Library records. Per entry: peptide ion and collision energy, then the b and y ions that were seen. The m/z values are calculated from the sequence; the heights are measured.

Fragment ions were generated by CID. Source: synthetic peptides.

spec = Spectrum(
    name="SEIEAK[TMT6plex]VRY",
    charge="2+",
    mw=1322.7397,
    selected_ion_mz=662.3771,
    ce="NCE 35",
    peakList={217.082: (40, "b2"), 330.166: (20, "b3"), 338.182: (30, "y2"), 397.758: (10, "y4++"), 433.276: (420, "y5++"), 437.251: (60, "y3"), 444.255: (30, "b6++"), 459.209: (30, "b4"), 493.790: (20, "b7++"), 497.798: (70, "y6++"), 530.246: (30, "b5"), 554.340: (999, "y7++"), 571.840: (689, "b8++"), 618.861: (130, "y8++"), 794.509: (40, "y4"), 865.546: (60, "y5"), 887.504: (120, "b6"), 986.572: (80, "b7"), 994.588: (80, "y6"), 1107.672: (30, "y7")}
)

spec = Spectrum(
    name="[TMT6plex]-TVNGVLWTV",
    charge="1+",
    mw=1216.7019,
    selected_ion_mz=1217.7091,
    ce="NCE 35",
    peakList={430.286: (50, "b2"), 544.329: (130, "b3"), 601.351: (250, "b4"), 700.419: (709, "b5"), 813.503: (999, "b6"), 999.582: (809, "b7"), 1100.630: (539, "b8")}
)

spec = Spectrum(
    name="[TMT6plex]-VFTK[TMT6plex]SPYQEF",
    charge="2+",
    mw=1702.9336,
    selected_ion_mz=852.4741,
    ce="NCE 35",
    peakList={329.239: (100, "b1"), 476.307: (80, "b2"), 511.326: (100, "b5++"), 559.852: (10, "b6++"), 577.355: (40, "b3"), 641.384: (190, "b7++"), 683.304: (70, "y5"), 705.413: (599, "b8++"), 770.336: (999, "y6"), 934.613: (130, "b4"), 1021.645: (150, "b5"), 1127.593: (80, "y7"), 1228.641: (100, "y8"), 1281.761: (50, "b7"), 1375.710: (200, "y9"), 1409.819: (10, "b8")}
)

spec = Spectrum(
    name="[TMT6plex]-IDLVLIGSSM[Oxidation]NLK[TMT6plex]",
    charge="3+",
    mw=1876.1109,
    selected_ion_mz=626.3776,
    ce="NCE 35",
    peakList={376.276: (999, "y1"), 489.360: (166, "y2"), 491.265: (166, "y7++"), 547.807: (166, "y8++"), 603.403: (500, "y3"), 604.350: (500, "y9++"), 670.434: (166, "b4"), 783.518: (333, "b5"), 837.470: (333, "y5"), 896.602: (500, "b6")}
)

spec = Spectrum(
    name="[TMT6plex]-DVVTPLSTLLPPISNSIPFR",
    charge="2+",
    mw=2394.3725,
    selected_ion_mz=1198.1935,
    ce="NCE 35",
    peakList={345.197: (30, "b1"), 419.240: (30, "y3"), 444.266: (120, "b2"), 532.324: (10, "y4"), 543.334: (180, "b3"), 619.356: (20, "y5"), 644.382: (310, "b4"), 733.399: (20, "y6"), 741.434: (20, "b5"), 820.431: (90, "y7"), 827.980: (20, "y15++"), 854.518: (100, "b6"), 876.506: (20, "y16++"), 927.030: (20, "y17++"), 933.515: (20, "y8"), 941.551: (130, "b7"), 976.564: (20, "y18++"), 1030.568: (40, "y9"), 1042.598: (80, "b8"), 1127.621: (999, "y10"), 1155.682: (270, "b9"), 1240.705: (170, "y11"), 1268.766: (460, "b10"), 1353.789: (100, "y12"), 1454.837: (80, "y13"), 1541.869: (110, "y14"), 1575.956: (20, "b13"), 1654.953: (20, "y15"), 1752.005: (470, "y16"), 1853.053: (100, "y17"), 1864.063: (20, "b16"), 1952.122: (80, "y18"), 1977.147: (40, "b17")}
)

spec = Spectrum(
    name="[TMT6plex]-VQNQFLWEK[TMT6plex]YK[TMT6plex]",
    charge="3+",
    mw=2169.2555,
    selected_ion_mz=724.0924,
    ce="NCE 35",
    peakList={329.239: (222, "b1"), 376.276: (333, "y1"), 448.802: (740, "y3++"), 457.297: (185, "b2"), 513.323: (259, "y4++"), 539.339: (555, "y2"), 571.340: (148, "b3"), 606.363: (666, "y5++"), 662.905: (296, "y6++"), 699.399: (333, "b4"), 736.439: (222, "y7++"), 800.469: (148, "y8++"), 816.469: (444, "b9++"), 846.467: (296, "b5"), 857.490: (222, "y9++"), 896.597: (259, "y3"), 898.001: (333, "b10++"), 921.519: (999, "y10++"), 959.551: (407, "b6"), 1025.640: (259, "y4"), 1145.630: (111, "b7"), 1211.719: (259, "y5"), 1274.673: (222, "b8"), 1324.803: (74, "y6")}
)

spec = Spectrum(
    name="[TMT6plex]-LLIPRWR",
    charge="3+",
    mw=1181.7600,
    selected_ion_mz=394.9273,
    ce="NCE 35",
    peakList={175.119: (150, "y1"), 307.680: (180, "y4++"), 343.254: (170, "b1"), 361.198: (160, "y2"), 364.222: (50, "y5++"), 411.792: (509, "b5++"), 420.764: (220, "y6++"), 456.338: (999, "b2"), 504.831: (110, "b6++"), 517.299: (10, "y3"), 569.422: (290, "b3"), 614.352: (150, "y4")}
)

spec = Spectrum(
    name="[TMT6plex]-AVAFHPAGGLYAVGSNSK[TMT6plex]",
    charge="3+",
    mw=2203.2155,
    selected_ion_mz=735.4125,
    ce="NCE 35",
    peakList={301.207: (60, "b1"), 332.695: (10, "y4++"), 376.276: (280, "y1"), 378.224: (80, "b5++"), 400.276: (40, "b2"), 410.740: (30, "y6++"), 426.750: (40, "b6++"), 446.258: (20, "y7++"), 462.269: (110, "b7++"), 463.308: (180, "y2"), 471.313: (60, "b3"), 490.779: (140, "b8++"), 519.290: (260, "b9++"), 527.790: (90, "y8++"), 575.832: (709, "b10++"), 577.351: (180, "y3"), 584.332: (60, "y9++"), 618.381: (180, "b4"), 641.354: (60, "y11++"), 657.364: (949, "b11++"), 664.383: (320, "y4"), 676.872: (40, "y12++"), 692.882: (729, "b12++"), 721.404: (999, "y5"), 725.399: (400, "y13++"), 742.417: (210, "b13++"), 755.440: (330, "b5"), 770.927: (190, "b14++"), 793.928: (40, "y14++"), 814.443: (140, "b15++"), 820.473: (280, "y6"), 852.493: (20, "b6"), 867.462: (50, "y15++"), 871.465: (140, "b16++"), 891.510: (220, "y7"), 914.981: (160, "b17++"), 923.530: (40, "b7"), 952.515: (30, "y17++"), 980.552: (40, "b8"), 1037.573: (20, "b9"), 1054.573: (210, "y8"), 1150.657: (30, "b10"), 1167.657: (20, "y9"), 1224.679: (50, "y10"), 1281.700: (40, "y11"), 1313.720: (70, "b11"), 1449.790: (20, "y13")}
)

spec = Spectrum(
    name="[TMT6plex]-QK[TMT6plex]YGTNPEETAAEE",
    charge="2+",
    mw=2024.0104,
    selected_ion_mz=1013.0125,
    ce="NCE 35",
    peakList={358.229: (30, "b1"), 520.225: (20, "y5"), 624.361: (40, "b7++"), 649.268: (10, "y6"), 688.882: (240, "b8++"), 715.487: (80, "b2"), 753.404: (519, "b9++"), 778.310: (10, "y7"), 803.927: (450, "b10++"), 839.446: (669, "b11++"), 875.363: (999, "y8"), 878.550: (60, "b3"), 935.571: (50, "b4"), 939.486: (919, "b13++"), 989.406: (20, "y9"), 1036.619: (60, "b5"), 1150.662: (290, "b6"), 1247.715: (30, "b7"), 1376.757: (50, "b8"), 1505.800: (60, "b9"), 1606.848: (10, "b10"), 1667.796: (10, "y13")}
)

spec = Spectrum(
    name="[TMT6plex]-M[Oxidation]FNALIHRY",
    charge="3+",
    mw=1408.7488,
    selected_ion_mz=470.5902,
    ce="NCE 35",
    peakList={238.124: (130, "y3++"), 294.666: (270, "y4++"), 338.182: (110, "y2"), 351.208: (180, "y5++"), 377.206: (60, "b1"), 386.727: (70, "y6++"), 443.748: (200, "y7++"), 475.241: (470, "y3"), 524.274: (30, "b2"), 536.794: (90, "b7++"), 588.325: (999, "y4"), 614.845: (50, "b8++"), 638.317: (130, "b3"), 701.409: (190, "y5"), 709.354: (629, "b4"), 772.446: (60, "y6"), 822.438: (260, "b5"), 935.522: (40, "b6")}
)